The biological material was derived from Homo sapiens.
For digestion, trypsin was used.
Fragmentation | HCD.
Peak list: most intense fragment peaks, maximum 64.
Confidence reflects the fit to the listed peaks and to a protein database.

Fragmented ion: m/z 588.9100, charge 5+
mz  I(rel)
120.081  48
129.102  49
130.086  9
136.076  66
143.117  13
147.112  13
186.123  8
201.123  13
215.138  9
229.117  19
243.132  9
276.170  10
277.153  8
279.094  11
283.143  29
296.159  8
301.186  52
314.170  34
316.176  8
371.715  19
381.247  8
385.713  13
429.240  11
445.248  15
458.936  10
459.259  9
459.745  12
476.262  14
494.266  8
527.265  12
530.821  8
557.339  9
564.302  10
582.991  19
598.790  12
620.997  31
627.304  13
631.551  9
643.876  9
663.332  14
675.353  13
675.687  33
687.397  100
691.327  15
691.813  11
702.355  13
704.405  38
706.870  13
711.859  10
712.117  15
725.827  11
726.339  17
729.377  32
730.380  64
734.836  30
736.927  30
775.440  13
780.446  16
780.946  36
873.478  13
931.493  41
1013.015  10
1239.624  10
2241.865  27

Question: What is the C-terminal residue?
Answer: The residue is lysine (K).

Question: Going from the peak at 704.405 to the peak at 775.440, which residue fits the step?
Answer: Measured gap 71.035 versus residue mass 71.037: a match to alanine (A).

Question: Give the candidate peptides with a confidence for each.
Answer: VEKHYLFYDGESVSGKVNLAFKQPGK
Chance of being right: 0.99

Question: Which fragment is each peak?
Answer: 120.081 -> immonium F, 129.102 -> y1-H2O, 130.086 -> y1-NH3, 136.076 -> immonium Y, 147.112 -> y1, 186.123 -> y2-H2O, 201.123 -> a2, 229.117 -> b2, 276.170 -> internal-FK, 277.153 -> internal-YL, 279.094 -> internal-YD, 301.186 -> y3, 385.713 -> b6^2, 429.240 -> y4, 476.262 -> b4-H2O, 494.266 -> b4, 557.339 -> y5, 620.997 -> y18^3, 643.876 -> y12^2, 675.353 -> y19^3, 687.397 -> y13^2, 691.327 -> b11^2, 704.405 -> y6, 725.827 -> b12-H2O^2, 734.836 -> b12^2, 736.927 -> y14^2, 775.440 -> y7, 780.446 -> y15^2, 873.478 -> y17^2